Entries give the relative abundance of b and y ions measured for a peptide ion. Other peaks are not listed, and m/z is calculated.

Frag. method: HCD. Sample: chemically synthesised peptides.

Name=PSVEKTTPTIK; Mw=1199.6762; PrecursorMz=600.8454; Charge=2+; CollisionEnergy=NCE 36
Peak m/z     abundance    label
147.113      100          y1
185.092      84           b2
260.197      52           y2
284.160      35           b3
413.203      45           b4
458.297      93           y4
508.803      14           y9++
541.298      6            b5
552.319      31           y10++
559.345      30           y5
660.393      73           y6
743.393      13           b7
788.488      78           y7
917.530      82           y8
1016.599     27           y9
1103.631     51           y10
//

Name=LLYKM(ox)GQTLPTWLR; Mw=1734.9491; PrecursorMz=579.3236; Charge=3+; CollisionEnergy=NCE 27
Peak m/z     abundance    label
175.119      2            y1
227.175      14           b2
336.695      24           y5++
390.239      2            b3
393.237      2            y6++
425.728      2            b7++
474.282      3            y3
476.252      9            b8++
532.794      1            b9++
575.330      5            y4
672.383      100          y5
673.866      4            y11++
755.398      29           y12++
785.467      5            y6
811.940      6            y13++
850.449      4            b7
886.515      5            y7
951.497      14           b8
1064.581     4            b9
1071.595     1            y9
1218.630     2            y10
//

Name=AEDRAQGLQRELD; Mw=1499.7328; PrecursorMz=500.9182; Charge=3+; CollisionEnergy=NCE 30
Peak m/z     abundance    label
134.045      29           y1
201.087      20           b2
247.129      4            y2
387.211      5            y6++
472.215      3            b4
532.273      15           y4
543.252      4            b5
563.292      4            b10++
593.320      15           y10++
627.813      38           b11++
650.834      100          y11++
660.331      57           y5
671.311      7            b6
684.355      20           b12++
715.355      40           y12++
728.332      30           b7
773.415      9            y6
830.437      28           y7
//

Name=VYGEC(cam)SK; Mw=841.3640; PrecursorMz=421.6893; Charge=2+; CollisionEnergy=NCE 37
Peak m/z     abundance    label
147.113      37           y1
234.145      56           y2
263.139      7            b2
394.175      94           y3
523.218      15           y4
580.240      100          y5
743.303      40           y6
//

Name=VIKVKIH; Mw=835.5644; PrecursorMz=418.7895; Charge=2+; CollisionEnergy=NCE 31
Peak m/z     abundance    label
156.077      72           y1
213.160      15           b2
269.161      35           y2
312.713      34           y5++
341.255      23           b3
369.255      42           y6++
397.256      23           y3
496.324      58           y4
624.419      100          y5
737.503      15           y6
//

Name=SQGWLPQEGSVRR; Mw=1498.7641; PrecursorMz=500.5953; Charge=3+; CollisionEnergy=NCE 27
Peak m/z     abundance    label
175.119      1            y1
216.098      13           b2
273.119      3            b3
464.752      24           y8++
521.294      16           y9++
614.333      11           y10++
642.844      100          y11++
//

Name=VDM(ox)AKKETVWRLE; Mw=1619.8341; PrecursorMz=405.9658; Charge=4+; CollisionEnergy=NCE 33
Peak m/z     abundance    label
148.060      12           y1
215.103      3            b2
261.145      2            y2
302.166      2            y4++
417.246      24           y3
454.240      1            b11+++
460.231      2            b8++
469.587      3            y11+++
507.929      8            y12+++
530.793      4            y8++
594.840      4            y9++
603.325      100          y4
630.359      9            y10++
702.393      15           y5
803.441      10           y6
932.484      4            y7
1060.579     2            y8
//

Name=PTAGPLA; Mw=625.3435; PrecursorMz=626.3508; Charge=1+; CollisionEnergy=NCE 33
Peak m/z     abundance    label
199.108      19           b2
203.139      10           y2
270.145      23           b3
300.192      100          y3
327.166      39           b4
357.213      56           y4
424.219      10           b5
428.250      21           y5
529.298      13           y6
537.303      21           b6
//

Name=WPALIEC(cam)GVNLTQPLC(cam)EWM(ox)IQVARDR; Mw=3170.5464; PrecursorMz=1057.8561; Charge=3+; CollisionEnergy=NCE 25
Peak m/z     abundance    label
175.119      25           y1
284.139      25           b2
355.176      50           b3
468.261      38           b4
581.345      25           b5
710.387      25           b6
845.414      38           y13++
909.443      12           y14++
959.967      25           y15++
1073.530     50           y17++
1151.575     38           y19++
1231.590     62           y20++
1296.112     100          y21++
1352.654     75           y22++
1409.196     38           y23++
1444.714     38           y24++
1493.241     12           y25++
//

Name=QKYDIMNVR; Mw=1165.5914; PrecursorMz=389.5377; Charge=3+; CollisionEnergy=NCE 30
Peak m/z     abundance    label
175.119      36           y1
257.161      7            b2
260.139      1            y4++
268.129      4            b4++
274.187      24           y2
388.230      100          y3
420.224      2            b3
519.271      78           y4
519.774      2            y8++
535.251      12           b4
632.355      10           y5
648.335      2            b5
747.382      11           y6
910.445      6            y7
//